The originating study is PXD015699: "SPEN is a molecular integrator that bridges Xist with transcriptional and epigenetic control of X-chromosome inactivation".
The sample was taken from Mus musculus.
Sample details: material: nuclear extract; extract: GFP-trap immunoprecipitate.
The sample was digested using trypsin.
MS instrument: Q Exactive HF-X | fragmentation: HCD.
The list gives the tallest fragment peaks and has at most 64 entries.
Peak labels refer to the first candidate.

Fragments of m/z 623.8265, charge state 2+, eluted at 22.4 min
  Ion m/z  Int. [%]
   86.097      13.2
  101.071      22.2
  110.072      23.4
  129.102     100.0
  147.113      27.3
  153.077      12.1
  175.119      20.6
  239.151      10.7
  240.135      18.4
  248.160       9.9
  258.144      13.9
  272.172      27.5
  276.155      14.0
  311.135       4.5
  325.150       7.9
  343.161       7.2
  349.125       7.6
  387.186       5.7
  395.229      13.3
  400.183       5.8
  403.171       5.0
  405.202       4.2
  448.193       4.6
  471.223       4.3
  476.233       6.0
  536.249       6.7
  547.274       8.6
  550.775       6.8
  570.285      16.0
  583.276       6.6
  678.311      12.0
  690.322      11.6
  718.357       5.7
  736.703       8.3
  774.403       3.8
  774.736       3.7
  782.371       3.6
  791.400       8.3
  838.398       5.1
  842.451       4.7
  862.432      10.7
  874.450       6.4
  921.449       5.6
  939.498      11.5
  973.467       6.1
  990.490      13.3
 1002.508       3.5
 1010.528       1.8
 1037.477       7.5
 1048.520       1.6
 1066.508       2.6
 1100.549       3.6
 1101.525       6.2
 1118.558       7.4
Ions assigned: 129.102 -> y1-H2O, 147.113 -> y1, 101.071 -> immonium Q, 240.135 -> b2-NH3, 276.155 -> y2, 258.144 -> y2-H2O, 990.490 -> y9, 86.097 -> immonium L/I, 678.311 -> y6, 239.151 -> b2-H2O, 862.432 -> y8, 547.274 -> y5, 791.400 -> y7, 1118.558 -> y10, 550.775 -> b10^2, 1101.525 -> y10-NH3, 973.467 -> y9-NH3, 476.233 -> y4, 387.186 -> y3-H2O, 842.451 -> b8, 405.202 -> y3, 1100.549 -> b10
Ranking: {"KQQAIMAAEEK": "99%"}
Calculated mass: 1245.6387 Da; Precursor mass error: -0.2 ppm; Matched intensity: 55%; From protein: Bromodomain adjacent to zinc finger domain protein 2B (Baz2b, A2AUY4); Residues: 838-848